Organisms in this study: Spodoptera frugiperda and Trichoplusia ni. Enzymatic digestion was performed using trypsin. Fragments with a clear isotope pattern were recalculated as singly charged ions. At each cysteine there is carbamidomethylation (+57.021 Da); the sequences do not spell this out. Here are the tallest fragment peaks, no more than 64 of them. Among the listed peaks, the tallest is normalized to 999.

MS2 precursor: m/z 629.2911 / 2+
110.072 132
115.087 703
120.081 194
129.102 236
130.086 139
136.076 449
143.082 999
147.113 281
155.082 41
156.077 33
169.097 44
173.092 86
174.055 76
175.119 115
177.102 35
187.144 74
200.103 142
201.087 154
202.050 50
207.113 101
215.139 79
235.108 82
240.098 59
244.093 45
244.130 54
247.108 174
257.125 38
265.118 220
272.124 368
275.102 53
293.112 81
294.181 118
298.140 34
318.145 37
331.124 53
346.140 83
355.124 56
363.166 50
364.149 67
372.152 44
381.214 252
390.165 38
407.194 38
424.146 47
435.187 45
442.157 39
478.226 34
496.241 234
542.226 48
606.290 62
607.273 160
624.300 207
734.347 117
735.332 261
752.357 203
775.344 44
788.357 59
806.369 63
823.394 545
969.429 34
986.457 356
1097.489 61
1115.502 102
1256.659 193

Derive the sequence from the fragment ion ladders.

A neutral mass of 1256.568 Da follows from the precursor at m/z 629.2911 with charge 2+.

y-ion ladder, read starting at the C-terminus, from H2O plus a proton (19.018):
y1 147.113: +128.095 = K
y2 294.181: +147.068 = F
y3 381.214: +87.033 = S
y4 496.241: +115.027 = D
y5 624.300: +128.059 = Q
y6 752.357: +128.057 = Q
y7 823.394: +71.037 = A
y8 986.457: +163.063 = Y
y9 1115.502: +129.045 = E
Taking the last y ion from MH+ leaves 142.07 = tentatively A + A

Start at 1.007 (a proton) and follow the b series from the N-terminus:
b2 143.082: +142.075 = tentatively A + A
b3 272.124: +129.042 = E
b4 435.187: +163.063 = Y

Putting the steps together: [142.075 Da]EYAQQDSFK. This is not a full sequence.

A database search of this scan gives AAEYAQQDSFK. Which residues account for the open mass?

The gap of 142.075 is AA, calculated 142.074.
Its calculated mass is 1256.567 Da, and the precursor gives 1256.568.

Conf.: very strong, 99%
Annotated peaks: a2 (115.09), F immonium (120.08), y1-H2O (129.10), y1-NH3 (130.09), Y immonium (136.08), b2 (143.08), y1 (147.11), int(AE-CO) (173.09), int(AQ) (200.10), int(AE) (201.09), int(YA-CO) (207.11), int(YA) (235.11), int(QD) (244.09), a3 (244.13), int(QQ) (257.13), int(EY-CO) (265.12), b3 (272.12), int(EY-H2O) (275.10), int(EY) (293.11), y2 (294.18), int(QDS) (331.12), int(AEY-H2O) (346.14), int(YAQ) (363.17), int(AEY) (364.15), int(QQD) (372.15), y3 (381.21), a4 (407.19), b4 (435.19), y4-H2O (478.23), y4 (496.24), y5-H2O (606.29), y5-NH3 (607.27), y5 (624.30), y6-H2O (734.35), y6-NH3 (735.33), y6 (752.36), y7-NH3 (806.37), y7 (823.39), y8-NH3 (969.43), y8 (986.46), y9-H2O (1097.49), y9 (1115.50)